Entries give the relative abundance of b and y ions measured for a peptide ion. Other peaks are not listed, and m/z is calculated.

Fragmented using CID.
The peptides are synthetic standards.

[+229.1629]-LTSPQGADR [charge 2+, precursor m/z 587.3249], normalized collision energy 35
999.531 100 = b8+ | 831.396 83 = y8+
531.334 50 = b3+ | 343.254 33 = b1+
730.348 33 = y7+ | 756.445 32 = b5+
643.316 31 = y6+ | 444.302 26 = b2+
175.119 22 = y1+ | 884.504 19 = b7+
813.467 17 = b6+ | 418.204 8 = y4+
546.263 8 = y5+ | 416.201 5 = y8++
290.146 3 = y2+ | 361.183 3 = y3+
322.162 2 = y6++ | 628.387 2 = b4+

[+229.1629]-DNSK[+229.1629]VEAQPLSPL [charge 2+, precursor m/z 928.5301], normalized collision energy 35
814.456 100 = b11++ | 665.872 56 = b8++
770.940 49 = b10++ | 1330.737 24 = b8+
714.398 12 = b9++ | 526.324 8 = y5+
566.324 6 = b6++ | 1131.641 5 = b6+
1202.678 5 = b7+ | 601.843 4 = b7++
862.983 3 = b12++ | 1002.598 3 = b5+
316.187 2 = y3+ | 345.197 2 = b1+
854.462 2 = y8+ | 903.530 2 = b4+
1511.863 2 = y12+ | 1627.906 2 = b11+
1540.874 1 = b10+

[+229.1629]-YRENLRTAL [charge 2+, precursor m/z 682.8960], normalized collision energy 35
573.372 100 = y5+ | 531.306 79 = b6++
617.349 64 = b8++ | 549.335 50 = b2+
687.415 50 = y6+ | 816.457 36 = y7+
581.830 29 = b7++ | 792.420 21 = b4+
905.504 21 = b5+ | 230.648 14 = y4++
393.234 14 = b1+ | 460.288 7 = y4+

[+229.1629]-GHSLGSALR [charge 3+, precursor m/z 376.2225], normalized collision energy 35
503.294 100 = y5+ | 256.145 33 = b3++
424.251 30 = b2+ | 312.687 18 = b4++
511.283 16 = b3+ | 341.198 15 = b5++
359.240 12 = y3+ | 212.629 11 = b2++
446.272 11 = y4+ | 616.378 10 = y6+
352.208 6 = y7++ | 175.119 4 = y1+
288.203 4 = y2+ | 420.232 3 = b7++
476.774 3 = b8++ | 287.192 2 = b1+
308.692 2 = y6++ | 384.714 2 = b6++
703.410 2 = y7+

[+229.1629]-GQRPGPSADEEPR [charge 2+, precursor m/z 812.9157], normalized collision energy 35
1095.574 100 = b9+ | 1353.660 71 = b11+
530.257 66 = y4+ | 272.172 47 = y2+
1054.480 21 = y10+ | 1224.617 17 = b10+
548.291 13 = b9++ | 571.351 10 = b3+
401.214 8 = y3+ | 677.333 7 = b11++
725.426 7 = b5+ | 612.812 3 = b10++
716.321 3 = y6+ | 1450.712 3 = b12+
415.250 2 = b2+ | 645.284 2 = y5+
900.406 2 = y8+ | 980.547 2 = b8+
402.180 1 = y7++ | 668.404 1 = b4+
669.823 1 = y12++ | 957.427 1 = y9+

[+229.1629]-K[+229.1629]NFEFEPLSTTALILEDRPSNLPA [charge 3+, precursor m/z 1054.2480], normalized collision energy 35
1487.818 100 = b22++ | 969.043 97 = b13++
1282.212 73 = b18++ | 1025.585 66 = b14++
954.525 55 = y18++ | 912.501 47 = b12++
1111.574 35 = y10+ | 998.490 34 = y9+
1431.276 25 = b21++ | 869.448 24 = y8+
1146.648 24 = b16++ | 1082.127 22 = b15++
1224.658 18 = y11+ | 1204.162 16 = b17++
1337.742 14 = y12+ | 627.350 13 = b6++
1253.693 13 = b6+ | 775.935 12 = b9++
754.421 10 = y7+ | 876.982 10 = b11++
826.458 9 = b10++ | 732.419 8 = b8++
598.320 7 = y6+ | 1408.779 7 = y13+
675.877 5 = b7++ | 977.582 5 = b4+
489.295 4 = b4++ | 755.417 4 = y14++
1019.047 4 = y19++ | 1509.827 4 = y14+
1374.255 3 = b20++ | 1610.875 3 = y15+
587.428 2 = b1+ | 805.941 2 = y15++
848.539 2 = b3+ | 1124.651 2 = b5+
1908.044 2 = y18+ | 1463.830 1 = b8+
1697.907 1 = y16+

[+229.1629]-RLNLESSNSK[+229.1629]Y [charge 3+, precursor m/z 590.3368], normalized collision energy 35
428.266 100 = b5++ | 572.320 71 = b8++
626.371 50 = y3+ | 499.355 46 = b2+
914.478 46 = y6+ | 539.339 40 = y2+
471.782 39 = b6++ | 578.806 39 = y8++
515.298 36 = b7++ | 740.414 33 = y4+
414.227 26 = y5++ | 615.836 25 = b9++
827.446 25 = y5+ | 794.465 22 = b10++
855.525 18 = b5+ | 363.745 15 = b4++
307.203 14 = b3++ | 386.271 8 = b1+
457.743 8 = y6++ | 726.482 8 = b4+
692.370 6 = y10++ | 942.557 6 = b6+
1043.521 6 = y7+ | 182.081 4 = y1+
193.639 4 = b1++ | 313.689 4 = y3++
370.711 4 = y4++ | 522.264 4 = y7++
613.398 4 = b3+ | 1029.589 3 = b7+
1143.632 3 = b8+ | 1156.605 3 = y8+
250.181 1 = b2++ | 1230.664 1 = b9+

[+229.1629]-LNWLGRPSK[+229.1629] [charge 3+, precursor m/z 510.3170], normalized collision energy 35
485.295 100 = b6++ | 560.361 87 = y3+
643.377 25 = b3+ | 756.461 22 = b4+
593.848 15 = y8++ | 376.276 12 = y1+
280.684 10 = y3++ | 463.308 10 = y2+
457.297 8 = b2+ | 343.254 7 = b1+
813.482 7 = b5+ | 443.787 5 = y6++
536.827 5 = y7++ | 577.338 3 = b8++
387.245 2 = y5++

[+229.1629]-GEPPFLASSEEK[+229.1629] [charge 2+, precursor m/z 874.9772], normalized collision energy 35
1333.720 100 = y10+ | 416.234 73 = b2+
667.364 71 = y10++ | 808.425 28 = y5+
376.276 17 = y1+ | 757.408 17 = b5+
505.318 16 = y2+ | 992.546 16 = y7+
1236.667 14 = y9+ | 721.393 11 = y4+
941.529 11 = b7+ | 1373.679 10 = b11+
879.462 9 = y6+ | 1244.636 9 = b10+
287.192 8 = b1+ | 513.287 8 = b3+
1139.615 8 = y8+ | 634.361 6 = y3+
1028.561 5 = b8+ | 618.837 3 = y9++
1115.593 3 = b9+ | 1462.763 1 = y11+

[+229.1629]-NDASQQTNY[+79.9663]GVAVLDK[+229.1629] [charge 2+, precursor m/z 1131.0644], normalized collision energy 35
376.276 100 = y1+ | 604.387 40 = y3+
491.303 37 = y2+ | 873.426 30 = b6+
974.474 26 = b7+ | 1088.517 24 = b8+
774.492 23 = y5+ | 1885.853 20 = b15+
703.455 18 = y4+ | 745.368 18 = b5+
930.582 16 = y7+ | 1388.702 16 = y10+
530.277 15 = b3+ | 1802.889 15 = y14+
459.240 14 = b2+ | 1487.636 14 = b11+
1287.655 11 = y9+ | 1331.547 9 = b9+
1657.742 9 = b13+ | 1173.612 8 = y8+
1770.826 7 = b14+ | 617.309 6 = b4+
1731.852 6 = y13+ | 1558.674 5 = b12+
344.213 4 = b1+ | 959.461 4 = y15++
587.310 3 = y8++ | 644.331 3 = y9++
758.884 2 = y11++ | 866.429 2 = y13++
1516.761 2 = y11+ | 1917.916 2 = y15+
1644.820 1 = y12+